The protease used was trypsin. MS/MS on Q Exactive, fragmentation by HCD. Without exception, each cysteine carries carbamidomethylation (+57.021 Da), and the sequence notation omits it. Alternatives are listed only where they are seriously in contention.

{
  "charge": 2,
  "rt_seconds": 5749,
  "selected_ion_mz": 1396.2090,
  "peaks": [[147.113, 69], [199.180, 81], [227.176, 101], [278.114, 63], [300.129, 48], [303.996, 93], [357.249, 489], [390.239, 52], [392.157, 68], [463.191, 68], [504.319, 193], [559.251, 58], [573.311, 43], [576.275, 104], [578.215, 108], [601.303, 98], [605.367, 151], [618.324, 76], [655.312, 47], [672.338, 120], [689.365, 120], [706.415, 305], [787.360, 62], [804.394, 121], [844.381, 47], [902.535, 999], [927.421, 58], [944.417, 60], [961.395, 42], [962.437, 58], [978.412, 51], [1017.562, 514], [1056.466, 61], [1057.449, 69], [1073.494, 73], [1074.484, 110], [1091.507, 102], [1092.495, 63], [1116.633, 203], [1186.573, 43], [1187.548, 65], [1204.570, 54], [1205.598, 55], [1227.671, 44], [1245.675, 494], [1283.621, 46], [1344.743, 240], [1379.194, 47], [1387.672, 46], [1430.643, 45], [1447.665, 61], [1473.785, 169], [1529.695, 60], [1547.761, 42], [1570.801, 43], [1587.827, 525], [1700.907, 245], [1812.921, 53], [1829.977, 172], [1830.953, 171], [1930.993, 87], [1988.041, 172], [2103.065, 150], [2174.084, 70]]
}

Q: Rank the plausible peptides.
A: IIYNNADGTEINEVEVDPVTTFPLK (almost certain)

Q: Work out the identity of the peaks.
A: {"147.113": "y(1)", "199.180": "a(2)", "227.176": "b(2)", "278.114": "internal YN", "300.129": "internal NNA", "357.249": "y(3)", "390.239": "b(3)", "392.157": "internal YNN", "463.191": "internal YNNA", "504.319": "y(4)", "601.303": "b(5)-NH3", "605.367": "y(5)", "618.324": "b(5)", "672.338": "b(6)-NH3", "689.365": "b(6)", "706.415": "y(6)", "787.360": "b(7)-NH3", "804.394": "b(7)", "844.381": "b(8)-NH3", "902.535": "y(8)", "1017.562": "y(9)", "1073.494": "b(10)-H2O", "1074.484": "b(10)-NH3", "1091.507": "b(10)", "1116.633": "y(10)", "1186.573": "b(11)-H2O", "1187.548": "b(11)-NH3", "1204.570": "b(11)", "1227.671": "y(11)-H2O", "1245.675": "y(11)", "1344.743": "y(12)", "1430.643": "b(13)-NH3", "1447.665": "b(13)", "1473.785": "y(13)", "1529.695": "b(14)-NH3", "1570.801": "y(14)-NH3", "1587.827": "y(14)", "1700.907": "y(15)", "1812.921": "y(16)-NH3", "1829.977": "y(16)", "1930.993": "y(17)", "1988.041": "y(18)", "2103.065": "y(19)", "2174.084": "y(20)"}